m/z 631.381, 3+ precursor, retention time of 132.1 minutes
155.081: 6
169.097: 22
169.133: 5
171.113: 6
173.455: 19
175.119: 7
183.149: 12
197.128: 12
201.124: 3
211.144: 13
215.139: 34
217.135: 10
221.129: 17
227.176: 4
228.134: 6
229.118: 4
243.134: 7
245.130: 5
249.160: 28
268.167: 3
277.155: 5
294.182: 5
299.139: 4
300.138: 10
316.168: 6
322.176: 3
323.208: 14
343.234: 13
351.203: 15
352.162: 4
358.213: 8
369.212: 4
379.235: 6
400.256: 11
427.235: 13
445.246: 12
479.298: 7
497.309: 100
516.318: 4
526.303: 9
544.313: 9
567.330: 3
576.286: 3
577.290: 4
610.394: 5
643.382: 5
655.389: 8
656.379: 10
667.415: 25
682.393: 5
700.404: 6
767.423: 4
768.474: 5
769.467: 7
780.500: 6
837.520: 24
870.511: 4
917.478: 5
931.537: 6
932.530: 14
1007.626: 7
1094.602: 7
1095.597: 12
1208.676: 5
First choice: EIPLFSVVGIGIGIPGPVK - 99%
Modified residues: none
Chemical formula: C91H150N20O23
Monoisotopic mass: 1891.1183 Da
Matched intensity: 56%
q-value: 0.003
From protein: Glucokinase (HMPREF0397_1096, D5RD11)
Precursor neutral mass: 1891.121 Da
Order not shown by the fragments: E1-I2, P3-V8, G9-I10, P17-K19
Fragment ions: {"internal-PG": 155.081, "internal-PV-CO": 169.133, "internal-GI": 171.113, "internal-IP-CO": 183.149, "internal-PV": 197.128, "internal-IP": 211.144, "a(2)+": 215.139, "internal-GIG": 228.134, "b(2)+": 243.134, "y(5)++": 249.160, "internal-GIP": 268.167, "b(3)-H2O+": 322.176, "y(3)+": 343.234, "internal-PGPV": 351.203, "internal-PLF": 358.213, "y(4)+": 400.256, "internal-PLFS": 445.246, "y(5)+": 497.309, "internal-PLFSV": 544.313, "y(6)+": 610.394, "internal-PLFSVV": 643.382, "y(7)+": 667.415, "y(8)+": 780.500, "y(9)+": 837.520, "y(11)+": 1007.626}

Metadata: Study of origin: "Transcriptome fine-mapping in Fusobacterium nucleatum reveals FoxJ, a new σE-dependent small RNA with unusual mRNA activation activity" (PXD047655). Organism of origin: Fusobacterium nucleatum subsp. nucleatum ATCC 23726. Sample details: strain: ATCC 23726; material: cells; genome: NZ_CP028109.1. The proteins were cleaved with trypsin. Spectra were recorded on Orbitrap Fusion using HCD fragmentation.